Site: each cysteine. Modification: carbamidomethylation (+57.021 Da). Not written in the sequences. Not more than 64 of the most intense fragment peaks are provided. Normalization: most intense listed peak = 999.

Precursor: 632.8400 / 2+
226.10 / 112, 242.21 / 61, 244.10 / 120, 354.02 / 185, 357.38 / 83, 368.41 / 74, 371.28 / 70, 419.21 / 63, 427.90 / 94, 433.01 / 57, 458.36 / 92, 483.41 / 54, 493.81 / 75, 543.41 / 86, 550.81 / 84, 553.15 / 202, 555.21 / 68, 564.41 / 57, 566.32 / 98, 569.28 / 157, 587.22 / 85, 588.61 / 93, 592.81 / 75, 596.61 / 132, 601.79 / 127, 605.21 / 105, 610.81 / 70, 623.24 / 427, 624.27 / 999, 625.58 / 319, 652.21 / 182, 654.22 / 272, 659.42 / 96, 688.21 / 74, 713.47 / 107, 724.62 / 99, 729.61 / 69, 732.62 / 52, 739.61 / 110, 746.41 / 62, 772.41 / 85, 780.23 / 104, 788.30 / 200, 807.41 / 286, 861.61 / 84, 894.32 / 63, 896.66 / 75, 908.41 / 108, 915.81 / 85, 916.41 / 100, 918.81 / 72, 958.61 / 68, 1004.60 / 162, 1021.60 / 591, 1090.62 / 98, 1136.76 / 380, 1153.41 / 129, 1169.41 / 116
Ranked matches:
#1 KIEFCETLPK (confidence 0.99)
Modifications: only the fixed ones
Elemental formula: C57H93N13O17S
Bonds covered: 7 of 9
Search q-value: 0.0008
Protein: AMP-binding enzyme (dnm_063620, A0A975BRD5)
Species: Desulfonema magnum
Order not shown by the fragments: F4-C5, P9-K10
Explained peaks: 244.10 y2 +PK, 357.38 y3 +L, 458.36 y4 +T, 587.22 y5 +E, 894.32 y7 +FC, 1136.76 y9 +IE, 242.21 b2 +KI, 371.28 b3 +E, 807.41 b6 +FCE, 908.41 b7 +T, 1021.60 b8 +L, 226.10 y2-H2O, 1004.60 b8-NH3, 1090.62 a9, 569.28 y5-H2O or y9^2, 624.27 prec-H2O^2

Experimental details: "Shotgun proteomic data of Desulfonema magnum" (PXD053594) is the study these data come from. This sample is of Desulfonema magnum str. Montpellier origin. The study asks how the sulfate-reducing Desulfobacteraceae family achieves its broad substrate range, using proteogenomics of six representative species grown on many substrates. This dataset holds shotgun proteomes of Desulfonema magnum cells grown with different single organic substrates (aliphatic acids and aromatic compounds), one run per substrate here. Sample conditions: material: cells; medium: benzoate; extract: whole-cell lysate, in-solution tryptic digest (shotgun). The protein sample was treated with trypsin for digestion. The mass spectrometer used for acquisition was Bruker Daltonics amaZon series. Fragments were measured at unit resolution, so match them within 0.5 m/z.